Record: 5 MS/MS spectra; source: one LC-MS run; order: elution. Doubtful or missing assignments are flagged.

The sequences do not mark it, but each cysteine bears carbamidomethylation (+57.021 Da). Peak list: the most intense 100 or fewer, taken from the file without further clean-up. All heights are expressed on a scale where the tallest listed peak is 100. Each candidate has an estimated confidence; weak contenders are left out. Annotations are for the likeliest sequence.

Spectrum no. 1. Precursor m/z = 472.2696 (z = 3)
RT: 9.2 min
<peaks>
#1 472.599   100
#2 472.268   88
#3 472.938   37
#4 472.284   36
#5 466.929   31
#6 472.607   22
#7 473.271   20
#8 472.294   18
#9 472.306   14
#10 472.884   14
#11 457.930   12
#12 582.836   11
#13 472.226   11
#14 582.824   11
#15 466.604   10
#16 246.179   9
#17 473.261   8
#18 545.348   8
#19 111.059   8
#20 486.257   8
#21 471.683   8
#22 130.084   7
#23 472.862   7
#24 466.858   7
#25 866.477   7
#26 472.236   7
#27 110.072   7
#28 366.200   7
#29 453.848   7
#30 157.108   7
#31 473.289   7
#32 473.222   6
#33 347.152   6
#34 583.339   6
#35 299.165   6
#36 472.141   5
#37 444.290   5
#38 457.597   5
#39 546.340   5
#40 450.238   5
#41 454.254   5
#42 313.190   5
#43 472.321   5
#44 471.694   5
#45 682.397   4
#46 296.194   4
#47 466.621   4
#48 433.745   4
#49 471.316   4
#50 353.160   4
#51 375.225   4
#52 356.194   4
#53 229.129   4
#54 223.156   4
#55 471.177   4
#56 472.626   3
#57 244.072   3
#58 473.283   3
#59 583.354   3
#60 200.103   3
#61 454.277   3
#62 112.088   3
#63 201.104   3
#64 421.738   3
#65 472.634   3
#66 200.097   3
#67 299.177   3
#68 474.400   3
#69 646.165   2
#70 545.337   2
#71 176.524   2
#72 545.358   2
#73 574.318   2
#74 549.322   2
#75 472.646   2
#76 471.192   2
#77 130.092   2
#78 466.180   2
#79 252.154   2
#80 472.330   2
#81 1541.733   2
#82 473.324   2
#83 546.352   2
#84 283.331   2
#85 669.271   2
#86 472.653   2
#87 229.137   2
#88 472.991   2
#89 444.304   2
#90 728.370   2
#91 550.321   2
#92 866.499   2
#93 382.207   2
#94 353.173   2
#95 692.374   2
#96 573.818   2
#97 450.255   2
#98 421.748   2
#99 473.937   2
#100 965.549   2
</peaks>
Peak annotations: 110.072 Imm-H; 157.108 y1-18; 223.156 a2; 229.129 y2-17; 433.745 y8^2+; 444.290 y4; 450.238 b4; 472.268 parent^3+; 486.257 b9^2+; 545.337 y5; 573.818 y11-18^2+; 574.318 y11-17^2+; 582.824 y11^2+; 682.397 y6; 866.477 y8; 965.549 y9
Possible identities:
- HLAQVPSHTVVAR (confident, 99%)

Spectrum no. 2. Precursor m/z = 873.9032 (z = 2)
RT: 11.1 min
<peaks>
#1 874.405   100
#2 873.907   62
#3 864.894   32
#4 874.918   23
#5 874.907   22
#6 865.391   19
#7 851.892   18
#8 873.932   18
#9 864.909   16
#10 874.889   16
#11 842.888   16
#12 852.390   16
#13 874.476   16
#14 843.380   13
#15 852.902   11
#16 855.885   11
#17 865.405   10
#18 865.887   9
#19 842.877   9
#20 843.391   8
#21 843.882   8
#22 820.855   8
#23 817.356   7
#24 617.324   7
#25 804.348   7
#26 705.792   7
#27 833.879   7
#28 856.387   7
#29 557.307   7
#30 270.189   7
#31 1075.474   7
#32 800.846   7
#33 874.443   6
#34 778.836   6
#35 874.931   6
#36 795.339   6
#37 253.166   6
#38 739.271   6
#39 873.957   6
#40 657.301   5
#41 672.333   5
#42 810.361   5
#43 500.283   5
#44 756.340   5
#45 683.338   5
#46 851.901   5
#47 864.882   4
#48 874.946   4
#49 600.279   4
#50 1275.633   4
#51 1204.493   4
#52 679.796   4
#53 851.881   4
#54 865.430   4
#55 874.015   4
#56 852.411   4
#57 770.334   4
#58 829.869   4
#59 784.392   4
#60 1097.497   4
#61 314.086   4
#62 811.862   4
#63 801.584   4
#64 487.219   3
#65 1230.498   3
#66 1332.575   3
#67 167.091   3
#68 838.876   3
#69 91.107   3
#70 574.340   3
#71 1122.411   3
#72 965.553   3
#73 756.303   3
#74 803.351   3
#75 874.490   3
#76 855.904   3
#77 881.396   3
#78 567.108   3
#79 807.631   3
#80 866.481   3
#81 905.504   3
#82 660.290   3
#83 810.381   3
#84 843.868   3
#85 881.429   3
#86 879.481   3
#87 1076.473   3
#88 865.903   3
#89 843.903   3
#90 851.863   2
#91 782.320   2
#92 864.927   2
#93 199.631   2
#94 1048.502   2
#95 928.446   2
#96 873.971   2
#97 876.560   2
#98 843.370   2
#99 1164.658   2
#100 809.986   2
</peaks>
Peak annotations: no ion series assigned
Possible identities: unassigned

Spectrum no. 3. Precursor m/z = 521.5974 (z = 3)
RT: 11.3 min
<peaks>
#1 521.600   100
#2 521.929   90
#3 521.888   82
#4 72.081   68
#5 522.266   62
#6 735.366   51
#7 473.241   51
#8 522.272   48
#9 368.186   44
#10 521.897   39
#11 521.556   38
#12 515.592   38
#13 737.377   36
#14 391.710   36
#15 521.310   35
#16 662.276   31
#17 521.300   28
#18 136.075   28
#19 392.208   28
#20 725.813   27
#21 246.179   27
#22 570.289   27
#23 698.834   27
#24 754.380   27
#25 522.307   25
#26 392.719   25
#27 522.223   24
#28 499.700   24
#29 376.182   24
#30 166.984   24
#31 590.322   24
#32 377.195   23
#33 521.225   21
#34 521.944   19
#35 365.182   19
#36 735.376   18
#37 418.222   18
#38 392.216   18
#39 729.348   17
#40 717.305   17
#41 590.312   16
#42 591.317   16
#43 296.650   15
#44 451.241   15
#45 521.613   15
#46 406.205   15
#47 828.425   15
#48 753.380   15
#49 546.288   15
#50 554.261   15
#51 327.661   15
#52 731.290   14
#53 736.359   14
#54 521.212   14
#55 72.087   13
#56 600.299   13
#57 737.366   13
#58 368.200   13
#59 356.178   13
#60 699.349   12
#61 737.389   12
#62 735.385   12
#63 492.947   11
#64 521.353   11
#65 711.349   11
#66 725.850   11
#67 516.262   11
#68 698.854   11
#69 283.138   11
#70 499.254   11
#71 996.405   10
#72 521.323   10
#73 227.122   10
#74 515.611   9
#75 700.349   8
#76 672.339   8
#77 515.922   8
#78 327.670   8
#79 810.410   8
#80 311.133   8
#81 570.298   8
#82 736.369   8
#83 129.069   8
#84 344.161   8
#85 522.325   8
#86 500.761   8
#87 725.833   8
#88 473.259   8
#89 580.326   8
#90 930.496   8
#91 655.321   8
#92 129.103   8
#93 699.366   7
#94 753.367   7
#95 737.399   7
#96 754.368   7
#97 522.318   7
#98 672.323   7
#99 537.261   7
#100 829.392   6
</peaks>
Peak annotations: no ion series assigned
Possible identities: unassigned

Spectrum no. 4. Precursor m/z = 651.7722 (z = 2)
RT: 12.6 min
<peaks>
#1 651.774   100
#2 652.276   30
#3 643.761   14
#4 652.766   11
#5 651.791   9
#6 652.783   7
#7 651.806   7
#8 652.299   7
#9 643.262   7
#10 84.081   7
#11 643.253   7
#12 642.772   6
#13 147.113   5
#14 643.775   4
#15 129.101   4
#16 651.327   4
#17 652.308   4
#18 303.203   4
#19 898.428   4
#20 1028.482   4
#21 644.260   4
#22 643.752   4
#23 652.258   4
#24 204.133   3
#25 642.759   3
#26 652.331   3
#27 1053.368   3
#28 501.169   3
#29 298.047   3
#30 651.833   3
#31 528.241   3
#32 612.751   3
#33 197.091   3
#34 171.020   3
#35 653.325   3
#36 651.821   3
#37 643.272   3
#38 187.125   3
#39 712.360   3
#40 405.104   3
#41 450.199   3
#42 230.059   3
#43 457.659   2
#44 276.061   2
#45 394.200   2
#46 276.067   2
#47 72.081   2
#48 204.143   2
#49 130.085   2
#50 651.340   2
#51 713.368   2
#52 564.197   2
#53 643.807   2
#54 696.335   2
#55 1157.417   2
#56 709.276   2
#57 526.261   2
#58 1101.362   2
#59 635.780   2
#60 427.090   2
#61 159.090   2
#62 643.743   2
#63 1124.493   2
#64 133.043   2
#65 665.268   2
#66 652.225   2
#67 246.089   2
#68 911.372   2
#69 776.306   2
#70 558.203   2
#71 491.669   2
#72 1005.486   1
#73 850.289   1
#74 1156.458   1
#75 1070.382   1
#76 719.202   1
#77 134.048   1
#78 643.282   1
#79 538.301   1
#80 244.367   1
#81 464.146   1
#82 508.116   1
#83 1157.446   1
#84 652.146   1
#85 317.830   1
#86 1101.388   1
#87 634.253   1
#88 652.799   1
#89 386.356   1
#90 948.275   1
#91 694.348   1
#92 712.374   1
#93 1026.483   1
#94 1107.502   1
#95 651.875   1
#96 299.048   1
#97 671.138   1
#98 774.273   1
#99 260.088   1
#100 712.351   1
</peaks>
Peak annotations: no ion series assigned
Possible identities: no peptide assigned

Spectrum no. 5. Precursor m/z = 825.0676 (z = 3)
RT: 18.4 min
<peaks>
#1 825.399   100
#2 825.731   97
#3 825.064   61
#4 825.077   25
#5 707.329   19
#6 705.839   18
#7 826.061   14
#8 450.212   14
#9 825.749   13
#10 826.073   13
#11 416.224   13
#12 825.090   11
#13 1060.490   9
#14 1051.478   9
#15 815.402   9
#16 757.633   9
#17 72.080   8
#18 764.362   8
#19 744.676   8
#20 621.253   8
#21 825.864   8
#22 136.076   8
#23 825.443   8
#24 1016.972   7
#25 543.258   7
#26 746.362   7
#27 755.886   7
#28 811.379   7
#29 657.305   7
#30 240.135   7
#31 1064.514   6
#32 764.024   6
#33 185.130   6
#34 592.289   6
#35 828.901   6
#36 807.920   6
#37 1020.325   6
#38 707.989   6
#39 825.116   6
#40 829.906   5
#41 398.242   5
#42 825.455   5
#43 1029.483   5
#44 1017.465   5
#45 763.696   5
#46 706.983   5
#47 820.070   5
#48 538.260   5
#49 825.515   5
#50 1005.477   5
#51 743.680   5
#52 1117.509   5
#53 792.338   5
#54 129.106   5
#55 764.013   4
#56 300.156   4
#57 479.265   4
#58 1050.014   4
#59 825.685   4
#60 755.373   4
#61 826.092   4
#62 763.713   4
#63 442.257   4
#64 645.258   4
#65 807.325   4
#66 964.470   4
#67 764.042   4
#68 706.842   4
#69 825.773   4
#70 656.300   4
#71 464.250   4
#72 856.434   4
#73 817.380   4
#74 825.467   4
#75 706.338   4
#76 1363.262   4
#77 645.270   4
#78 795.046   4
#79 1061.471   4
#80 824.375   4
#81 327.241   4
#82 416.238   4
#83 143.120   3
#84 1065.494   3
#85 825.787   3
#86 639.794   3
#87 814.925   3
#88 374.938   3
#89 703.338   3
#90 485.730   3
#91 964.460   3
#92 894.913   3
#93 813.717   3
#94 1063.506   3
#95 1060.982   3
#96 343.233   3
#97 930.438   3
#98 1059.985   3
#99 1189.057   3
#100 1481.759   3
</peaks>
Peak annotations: 72.080 Imm-V; 185.130 b2; 416.224 y4; 442.257 b5; 656.300 b12^2+; 657.305 y12^2+; 705.839 b13^2+; 706.338 b13^2+ 13C; 706.842 b13^2+ 13C2; 746.362 b14-18^2+; 755.373 b14^2+; 763.696 y21^3+; 764.024 y21^3+ 13C; 764.362 y21^3+ 13C2; 817.380 y8; 825.064 parent^3+; 828.901 b15^2+; 964.460 y9; 1029.483 b19^2+; 1051.478 y19-17^2+; 1059.985 y19^2+; 1063.506 y10
Possible identities:
- ALGISPFHEHAEVVFTANDSGPR + a sodium ion in place of a proton (+21.982 Da) (site open) (possible, 40%)

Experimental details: In terms of species, the sample is from Homo sapiens. Digestion of the proteins employed trypsin. MS/MS fragmentation: CID.